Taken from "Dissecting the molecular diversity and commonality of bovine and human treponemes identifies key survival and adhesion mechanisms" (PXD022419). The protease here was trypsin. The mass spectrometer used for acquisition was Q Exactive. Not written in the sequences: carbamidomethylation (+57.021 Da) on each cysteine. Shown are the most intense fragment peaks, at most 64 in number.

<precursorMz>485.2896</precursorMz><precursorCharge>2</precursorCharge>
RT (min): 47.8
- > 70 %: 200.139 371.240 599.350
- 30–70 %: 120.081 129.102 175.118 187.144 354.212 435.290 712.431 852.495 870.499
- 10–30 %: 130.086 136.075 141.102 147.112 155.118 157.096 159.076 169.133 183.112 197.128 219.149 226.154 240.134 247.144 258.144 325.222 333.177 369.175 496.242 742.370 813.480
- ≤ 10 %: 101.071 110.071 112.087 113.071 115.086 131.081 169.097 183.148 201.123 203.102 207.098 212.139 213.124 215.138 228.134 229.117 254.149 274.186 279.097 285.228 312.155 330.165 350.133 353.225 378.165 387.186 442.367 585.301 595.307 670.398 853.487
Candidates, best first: {"VGTLDIPVR": "99%"}
Modifications: none
Theoretical neutral mass: 968.5655 Da
Error: -0.9 ppm
Matched intensity: 48%
Cleavages seen: 6 of 8
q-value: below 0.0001
Protein: Methicillin resistance protein (HMPREF9195_01963, A0AA87NTR4)
Protein positions: 343-351
Stretches of unproven order: L4-I6
Peak identities: 112.087: imm. R-NH3; 129.102: a2; 131.081: GT-CO internal; 157.096: b2; 159.076: GT internal; 169.133: PV-CO internal; 175.118: y1; 187.144: TL-CO internal; 197.128: PV internal; 201.123: LD-CO internal; 215.138: TL internal; 229.117: LD internal; 240.134: b3-H2O; 258.144: b3; 274.186: y2; 312.155: TLD-H2O internal; 330.165: TLD internal; 354.212: y3-NH3; 371.240: y3; 387.186: GTLD internal; 712.431: y6; 813.480: y7; 852.495: y8-H2O; 870.499: y8
Further peaks fit a co-eluting peptide: NIFVYDAK, 2+, precursor 485.26. Ions: 147.112: y1; 228.134: b2; 333.177: y3; 496.242: y4; 595.307: y5; 742.370: y6